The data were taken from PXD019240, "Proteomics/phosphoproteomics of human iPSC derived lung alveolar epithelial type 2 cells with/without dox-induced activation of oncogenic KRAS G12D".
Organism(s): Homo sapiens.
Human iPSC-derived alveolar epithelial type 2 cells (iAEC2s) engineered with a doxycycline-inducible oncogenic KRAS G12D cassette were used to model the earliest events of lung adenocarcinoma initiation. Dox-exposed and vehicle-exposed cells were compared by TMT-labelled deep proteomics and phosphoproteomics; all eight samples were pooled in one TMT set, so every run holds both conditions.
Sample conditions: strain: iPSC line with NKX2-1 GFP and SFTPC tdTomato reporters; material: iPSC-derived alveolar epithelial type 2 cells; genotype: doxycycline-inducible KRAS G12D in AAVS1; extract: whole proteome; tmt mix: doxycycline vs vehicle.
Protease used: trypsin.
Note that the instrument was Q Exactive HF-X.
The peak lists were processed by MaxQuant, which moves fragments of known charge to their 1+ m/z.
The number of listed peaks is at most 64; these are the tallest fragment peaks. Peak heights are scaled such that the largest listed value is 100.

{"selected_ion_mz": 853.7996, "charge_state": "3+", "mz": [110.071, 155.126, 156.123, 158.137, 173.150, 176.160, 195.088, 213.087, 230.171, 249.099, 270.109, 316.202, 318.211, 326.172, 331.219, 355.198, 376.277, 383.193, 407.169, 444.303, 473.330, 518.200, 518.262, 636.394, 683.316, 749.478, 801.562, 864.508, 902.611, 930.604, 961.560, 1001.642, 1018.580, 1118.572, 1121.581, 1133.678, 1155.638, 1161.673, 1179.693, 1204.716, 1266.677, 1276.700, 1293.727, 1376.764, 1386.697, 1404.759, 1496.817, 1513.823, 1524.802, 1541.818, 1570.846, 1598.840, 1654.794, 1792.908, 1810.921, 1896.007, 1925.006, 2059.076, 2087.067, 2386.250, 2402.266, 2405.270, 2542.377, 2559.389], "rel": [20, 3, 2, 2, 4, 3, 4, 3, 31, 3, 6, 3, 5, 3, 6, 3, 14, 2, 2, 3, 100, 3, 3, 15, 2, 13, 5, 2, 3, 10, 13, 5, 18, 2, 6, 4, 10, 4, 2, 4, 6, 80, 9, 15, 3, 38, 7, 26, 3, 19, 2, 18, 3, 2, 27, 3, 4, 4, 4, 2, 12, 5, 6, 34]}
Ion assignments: 376.277 = y1, 473.330 = y2, 636.394 = y3, 749.478 = y4, 864.508 = y5, 961.560 = y6, 1018.580 = y7, 1155.638 = y8, 331.219 = b1, 444.303 = b2, 801.562 = b3, 930.604 = b4, 1001.642 = b5, 1161.673 = b6, 1276.700 = b7, 1404.759 = b8, 1541.818 = b9, 1598.840 = b10, 1810.921 = b12, 2087.067 = b14, 1266.677 = y9-NH3, 1524.802 = b9-NH3, 1792.908 = b12-H2O, 902.611 = a4, 1133.678 = a6, 1376.764 = a8, 1513.823 = a9, 1570.846 = a10, 2059.076 = a14, 2559.389 = prec, 195.088 = HG internal, 213.087 = PD internal, 270.109 = GPD internal, 326.172 = PDL internal, 383.193 = GPDL internal, 407.169 = HGPD internal, 110.071 = imm H, 230.171 = intact tag
Peptide: [+229.1629]-TLK[+229.1629]EAC[+57.0215]DQHGPDLYPK[+229.1629]
How sure: secure
PTMs: a TMT 6/10/11-plex tag on the N-terminus, a TMT 6/10/11-plex tag on K3, carbamidomethylation on C6 and a TMT 6/10/11-plex tag on K16; Mass error: -0.1 ppm; Bonds covered: 15 of 15; Protein match: Oxygen-dependent coproporphyrinogen-III oxidase, mitochondrial (CPOX, P36551); Position in protein: 299-314; Protein's organism: Homo sapiens; Order not fixed by the main ion series: none